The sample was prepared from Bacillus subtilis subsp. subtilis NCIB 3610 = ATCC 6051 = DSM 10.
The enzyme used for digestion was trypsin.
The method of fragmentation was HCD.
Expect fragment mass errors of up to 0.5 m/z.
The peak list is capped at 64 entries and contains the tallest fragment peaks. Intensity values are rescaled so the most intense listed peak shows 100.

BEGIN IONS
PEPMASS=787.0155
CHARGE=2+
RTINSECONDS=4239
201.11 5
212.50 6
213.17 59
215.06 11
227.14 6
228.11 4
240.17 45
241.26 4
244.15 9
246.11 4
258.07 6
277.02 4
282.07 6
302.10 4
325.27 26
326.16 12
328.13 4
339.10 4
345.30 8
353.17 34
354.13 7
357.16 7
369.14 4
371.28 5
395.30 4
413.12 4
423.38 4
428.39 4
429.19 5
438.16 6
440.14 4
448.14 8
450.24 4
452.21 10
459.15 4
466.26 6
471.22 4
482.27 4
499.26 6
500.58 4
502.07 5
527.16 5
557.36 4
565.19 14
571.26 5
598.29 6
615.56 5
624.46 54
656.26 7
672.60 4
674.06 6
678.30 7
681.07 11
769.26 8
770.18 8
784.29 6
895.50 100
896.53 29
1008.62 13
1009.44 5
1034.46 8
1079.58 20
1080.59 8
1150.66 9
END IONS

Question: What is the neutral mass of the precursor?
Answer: Take the m/z, subtract 1.00728, multiply what remains by 2, and you get 1572.016 Da.

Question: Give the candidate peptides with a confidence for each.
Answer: VILPAALPNILLGIR (confidence 99%)

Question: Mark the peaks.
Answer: 213.17 -> b2+, 326.16 -> b3+, 328.13 -> y3-NH3+, 345.30 -> y3+, 395.30 -> a4+, 466.26 -> a5+, 565.19 -> b6+, 571.26 -> y5+, 624.46 -> y12++, 678.30 -> b7+, 681.07 -> y13++, 895.50 -> y8+, 896.53 -> y8+ M+1, 1008.62 -> y9+, 1009.44 -> y9+ M+1, 1079.58 -> y10+, 1080.59 -> y10+ M+1, 1150.66 -> y11+

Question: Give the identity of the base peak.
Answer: The ion at m/z 895.50 is y8+, corresponding to the last 8 residues (PNILLGIR), charge 1+.

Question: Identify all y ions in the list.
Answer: y3, y5, y8, y9, y10, y11, y12 and y13.

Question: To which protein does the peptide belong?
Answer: Putative aliphatic sulfonates transport permease protein SsuC (ssuC, P40401), residues 190 to 204.

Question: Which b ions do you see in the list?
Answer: b2, b3, b6 and b7.